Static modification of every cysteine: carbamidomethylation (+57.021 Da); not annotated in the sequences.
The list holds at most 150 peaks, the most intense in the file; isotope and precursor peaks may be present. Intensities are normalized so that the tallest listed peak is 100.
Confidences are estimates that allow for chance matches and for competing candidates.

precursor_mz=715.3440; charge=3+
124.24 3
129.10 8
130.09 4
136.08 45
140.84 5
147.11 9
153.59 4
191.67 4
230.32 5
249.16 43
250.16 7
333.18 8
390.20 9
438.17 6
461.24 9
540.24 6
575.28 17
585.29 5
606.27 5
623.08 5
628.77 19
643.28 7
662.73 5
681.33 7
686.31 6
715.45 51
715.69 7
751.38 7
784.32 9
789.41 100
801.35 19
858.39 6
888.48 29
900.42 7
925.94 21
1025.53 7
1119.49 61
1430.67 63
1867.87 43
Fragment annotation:
129.10  y(1)-H2O+
130.09  y(1)-NH3+
136.08  imm Y
147.11  y(1)+
249.16  a(2)+
250.16  a(2)+ iso1
333.18  y(3)+
390.20  y(4)+
461.24  y(5)+
575.28  y(6)+
628.77  b(12)++
643.28  b(6)+
751.38  y(15)++
789.41  y(8)+
801.35  b(8)+
858.39  b(9)+
888.48  y(9)+
925.94  b(19)-H2O++
1025.53  y(10)+
1119.49  b(11)+
1867.87  y(19)+
First choice: YLDGGHASGFNHVTINAGGEK
Conf.: secure, 99%
Other contenders: none close
Elemental formula: C93H138N28O31
Calculated monoisotopic mass: 2143.0083 Da
Intensity explained: 70%
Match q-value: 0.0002
Source protein: Gelsolin-like isoform X1 (LOC113509025, A0A7E5X4C7)
Protein positions: 116-136
Measured neutral mass: 2143.010 Da
Residues the ladder does not order: Y1-L2, D3-H6, A7-S8, F10-N11, T14-I15, G19-E20

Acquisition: Species listed for the study: Spodoptera frugiperda and Trichoplusia ni. The digest was prepared with trypsin. Processing: isotope clusters collapsed and converted to charge 1; other peaks left as measured.